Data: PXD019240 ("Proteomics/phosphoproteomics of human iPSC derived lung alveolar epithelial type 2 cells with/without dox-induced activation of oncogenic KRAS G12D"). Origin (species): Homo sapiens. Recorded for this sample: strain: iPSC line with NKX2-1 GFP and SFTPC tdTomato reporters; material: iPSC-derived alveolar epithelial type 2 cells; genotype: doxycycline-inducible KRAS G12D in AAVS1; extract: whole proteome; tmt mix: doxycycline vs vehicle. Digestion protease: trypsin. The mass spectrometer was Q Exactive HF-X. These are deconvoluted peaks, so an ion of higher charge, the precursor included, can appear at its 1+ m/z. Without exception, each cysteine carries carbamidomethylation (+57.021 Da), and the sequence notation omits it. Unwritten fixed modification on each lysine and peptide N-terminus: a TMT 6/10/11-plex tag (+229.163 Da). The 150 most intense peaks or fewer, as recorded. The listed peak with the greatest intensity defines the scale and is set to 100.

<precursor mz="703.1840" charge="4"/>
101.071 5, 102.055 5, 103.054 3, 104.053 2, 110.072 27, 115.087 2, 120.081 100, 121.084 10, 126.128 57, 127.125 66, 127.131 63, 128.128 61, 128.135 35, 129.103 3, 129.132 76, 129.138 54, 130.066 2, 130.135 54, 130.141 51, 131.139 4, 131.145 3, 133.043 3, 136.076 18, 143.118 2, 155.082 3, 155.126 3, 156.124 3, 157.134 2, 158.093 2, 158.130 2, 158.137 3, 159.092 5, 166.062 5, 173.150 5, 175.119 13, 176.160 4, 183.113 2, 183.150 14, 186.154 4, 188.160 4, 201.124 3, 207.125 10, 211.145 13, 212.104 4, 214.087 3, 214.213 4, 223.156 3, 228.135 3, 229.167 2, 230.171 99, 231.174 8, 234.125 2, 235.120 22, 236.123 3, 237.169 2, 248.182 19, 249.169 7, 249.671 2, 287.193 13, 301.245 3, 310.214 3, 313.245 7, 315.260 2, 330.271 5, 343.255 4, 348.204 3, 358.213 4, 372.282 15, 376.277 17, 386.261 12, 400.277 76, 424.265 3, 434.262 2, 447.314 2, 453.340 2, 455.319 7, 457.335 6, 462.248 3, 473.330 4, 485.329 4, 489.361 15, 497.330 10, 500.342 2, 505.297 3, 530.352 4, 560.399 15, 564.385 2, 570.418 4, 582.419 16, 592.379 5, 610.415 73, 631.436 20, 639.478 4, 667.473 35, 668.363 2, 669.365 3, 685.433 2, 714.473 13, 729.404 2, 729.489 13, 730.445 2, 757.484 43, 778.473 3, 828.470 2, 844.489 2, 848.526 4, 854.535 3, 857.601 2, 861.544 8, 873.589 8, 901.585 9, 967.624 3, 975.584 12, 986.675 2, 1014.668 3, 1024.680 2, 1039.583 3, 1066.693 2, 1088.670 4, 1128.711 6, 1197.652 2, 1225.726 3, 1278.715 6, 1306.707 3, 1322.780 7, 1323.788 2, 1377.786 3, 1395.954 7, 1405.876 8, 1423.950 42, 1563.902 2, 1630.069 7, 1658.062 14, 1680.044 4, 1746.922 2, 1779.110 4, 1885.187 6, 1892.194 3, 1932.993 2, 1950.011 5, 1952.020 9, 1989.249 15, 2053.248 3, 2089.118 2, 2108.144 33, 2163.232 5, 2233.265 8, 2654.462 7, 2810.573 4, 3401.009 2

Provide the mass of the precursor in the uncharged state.
With 1.00728 as the proton mass, (m/z − 1.00728) × 4 = 2808.707 Da.

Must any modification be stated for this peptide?
Yes, modified as follows: oxidation on M15.

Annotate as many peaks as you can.
104.053  imm. M
110.072  imm. H
120.081  imm. F
121.084  imm. F 13C
126.128  reporter ion
127.125  reporter ion
127.131  reporter ion
128.128  reporter ion
128.135  reporter ion
129.132  reporter ion
129.138  reporter ion
130.135  reporter ion
130.141  reporter ion
131.139  reporter ion
131.145  reporter ion
183.150  int LP-CO
207.125  int PH-CO
211.145  int LP
228.135  int IN
230.171  intact tag
231.174  intact tag 13C
235.120  int PH
236.123  int PH 13C
287.193  b1
310.214  int PLV
348.204  int PHI
358.213  int PLF
372.282  a2
400.277  b2
455.319  int KP
457.335  int VK
462.248  int PHIN
489.361  y2
497.330  b3
500.342  int AAK
560.399  y3
570.418  int LVK
582.419  a4
592.379  int KPH
610.415  b4
631.436  y4
667.473  int PLVK
714.473  y5-CH4SO
729.489  a5
757.484  b5
778.473  y5
854.535  b6
861.544  y6-CH4SO
901.585  int PLVKPH
967.624  b7
975.584  y7-CH4SO
1039.583  y7
1066.693  b8
1088.670  y8-CH4SO
1225.726  y9-CH4SO
1322.780  y10-CH4SO
1323.788  y10-CH4SO 13C
1395.954  a9
1423.950  b9
1630.069  a11
1658.062  b11
1680.044  y11-CH4SO
1779.110  y12-CH4SO
1885.187  b13
1892.194  y13-CH4SO
1989.249  y14-CH4SO
2053.248  y14

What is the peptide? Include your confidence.
GLPLFPLVKPHINFM[Oxidation]AAKL, secure